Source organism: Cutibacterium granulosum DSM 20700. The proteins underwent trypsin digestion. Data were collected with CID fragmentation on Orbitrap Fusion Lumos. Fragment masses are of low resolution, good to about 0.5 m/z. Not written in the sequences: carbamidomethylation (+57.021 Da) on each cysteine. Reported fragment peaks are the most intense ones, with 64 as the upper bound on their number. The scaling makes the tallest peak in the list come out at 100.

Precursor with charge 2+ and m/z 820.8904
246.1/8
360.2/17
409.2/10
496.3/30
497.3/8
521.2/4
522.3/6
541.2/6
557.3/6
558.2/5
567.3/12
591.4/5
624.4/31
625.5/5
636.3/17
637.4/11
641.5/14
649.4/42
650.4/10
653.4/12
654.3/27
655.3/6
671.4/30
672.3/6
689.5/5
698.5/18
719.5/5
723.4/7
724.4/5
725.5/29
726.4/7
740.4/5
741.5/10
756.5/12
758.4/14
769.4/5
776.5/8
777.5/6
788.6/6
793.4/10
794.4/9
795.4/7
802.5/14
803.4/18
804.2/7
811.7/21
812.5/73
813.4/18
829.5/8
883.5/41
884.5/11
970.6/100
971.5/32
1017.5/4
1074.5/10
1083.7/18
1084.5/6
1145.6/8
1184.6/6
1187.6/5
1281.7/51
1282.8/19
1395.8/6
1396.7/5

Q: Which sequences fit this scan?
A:
#1 MNNPTLSASTGASYAR - 99%

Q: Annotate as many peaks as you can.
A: {"b2": 246.1, "b3": 360.2, "y3": 409.2, "y4": 496.3, "y4 isotope": 497.3, "b5-NH3": 541.2, "y5": 567.3, "y6": 624.4, "y6 isotope": 625.5, "y13 2+": 641.5, "b6-H2O": 653.4, "b6-NH3": 654.3, "b6-NH3 isotope": 655.3, "b6": 671.4, "b6 isotope": 672.3, "y14 2+": 698.5, "y7": 725.5, "y7 isotope": 726.4, "b7-H2O": 740.4, "b7-NH3": 741.5, "b7": 758.4, "y8": 812.5, "y8 isotope": 813.4, "b8": 829.5, "y9": 883.5, "y9 isotope": 884.5, "y10": 970.6, "y10 isotope": 971.5, "b10": 1017.5, "b11": 1074.5, "y11": 1083.7, "b12": 1145.6, "y12": 1184.6, "y13": 1281.7, "y13 isotope": 1282.8}

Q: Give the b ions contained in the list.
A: b2, b3, b6, b7, b8, b10, b11 and b12.